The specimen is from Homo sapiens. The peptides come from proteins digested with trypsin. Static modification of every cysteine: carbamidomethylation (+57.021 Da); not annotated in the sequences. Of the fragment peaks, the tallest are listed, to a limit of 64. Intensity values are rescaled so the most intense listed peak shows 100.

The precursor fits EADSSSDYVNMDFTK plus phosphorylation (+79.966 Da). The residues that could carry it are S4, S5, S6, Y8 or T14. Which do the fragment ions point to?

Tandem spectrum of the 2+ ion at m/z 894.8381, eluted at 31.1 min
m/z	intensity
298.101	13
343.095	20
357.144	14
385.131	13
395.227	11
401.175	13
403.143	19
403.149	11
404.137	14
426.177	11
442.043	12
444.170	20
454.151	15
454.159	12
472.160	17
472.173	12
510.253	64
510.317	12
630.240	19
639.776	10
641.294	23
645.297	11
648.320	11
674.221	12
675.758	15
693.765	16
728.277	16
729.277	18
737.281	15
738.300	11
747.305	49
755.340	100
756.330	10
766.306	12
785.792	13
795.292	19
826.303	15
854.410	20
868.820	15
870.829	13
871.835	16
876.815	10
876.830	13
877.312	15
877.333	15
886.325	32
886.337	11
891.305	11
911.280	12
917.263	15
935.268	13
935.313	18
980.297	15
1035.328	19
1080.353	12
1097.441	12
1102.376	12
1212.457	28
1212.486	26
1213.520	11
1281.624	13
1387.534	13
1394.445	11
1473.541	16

The ion evidence from y8 at 1097.441 and y9 at 1212.457 matches a modified Y8 and not a modification on S6. y8 at 1097.441 and y9 at 1212.457 can be explained by Y8 but not by S5. The modification must be on Y8, not on S4, to fit b4 at 403.143, y11++ at 693.765 and y9 at 1212.457. The modification lies on Y8, hence EADSSSDY[+79.9663]VNMDFTK.

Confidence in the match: near certain
Fragment ions:
mz,ion
395.227,y3
510.253,y4
641.294,y5
755.340,y6
854.410,y7
1097.441,y8
1212.457,y9
693.765,y11++
1473.541,y12
737.281,y12++
403.143,b4
935.268,b8
1394.445,b12
738.300,y6-NH3
728.277,y12-H2O++
785.792,y13-H2O++
298.101,b3-H2O
385.131,b4-H2O
472.173,b5-H2O
674.221,b7-H2O
917.263,b8-H2O
886.325,precursor-NH3++